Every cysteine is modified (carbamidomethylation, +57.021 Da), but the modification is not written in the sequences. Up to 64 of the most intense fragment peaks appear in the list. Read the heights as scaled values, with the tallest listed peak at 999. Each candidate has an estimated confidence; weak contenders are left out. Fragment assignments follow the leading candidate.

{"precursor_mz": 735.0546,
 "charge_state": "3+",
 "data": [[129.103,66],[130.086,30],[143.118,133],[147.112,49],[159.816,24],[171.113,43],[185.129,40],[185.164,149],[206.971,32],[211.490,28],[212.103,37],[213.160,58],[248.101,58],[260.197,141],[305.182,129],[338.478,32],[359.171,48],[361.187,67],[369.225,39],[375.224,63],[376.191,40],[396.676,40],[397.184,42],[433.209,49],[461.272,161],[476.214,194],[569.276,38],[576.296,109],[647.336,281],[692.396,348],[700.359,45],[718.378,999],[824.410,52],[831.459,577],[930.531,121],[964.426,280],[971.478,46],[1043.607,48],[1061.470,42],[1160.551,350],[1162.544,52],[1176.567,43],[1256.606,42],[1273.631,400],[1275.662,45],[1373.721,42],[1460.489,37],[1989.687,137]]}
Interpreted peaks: y1 +K = 147.11, y3 +GT = 305.18, y5 +GV = 461.27, y6 +D = 576.30, y7 +A = 647.34, y8 +A = 718.38, y9 +L = 831.46, y10 +V = 930.53, y11 +L = 1043.61, b2 +AV = 171.11, b8 = 964.43, b9 +P = 1061.47, b10 +V = 1160.55, b11 +L = 1273.63, y1-H2O = 129.10, y1-NH3 = 130.09, y8-H2O = 700.36, b11-NH3 = 1256.61, a2 = 143.12, internal LA = 185.13, internal VL-CO = 185.16, internal VL = 213.16
Peptide: AVEEEYKDPVLVLAADGVGTK
Estimated confidence: 99%
Mods: none; Formula: C98H159N23O34; Monoisotopic mass: 2202.1420 Da; Mass error: -0.0 ppm; Matched intensity: 70%; Backbone bonds with an ion: 12 of 20; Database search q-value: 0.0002

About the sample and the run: Organisms in this study: Spodoptera frugiperda and Trichoplusia ni. Sample conditions: strain: High Five; material: cells; extract: tryptic peptides, high pH reversed-phase prefractionated; method: MaxQuant Andromeda peak list, HCD FTMS. Cleavage enzyme: trypsin. Processing: isotope clusters collapsed and converted to charge 1; other peaks left as measured.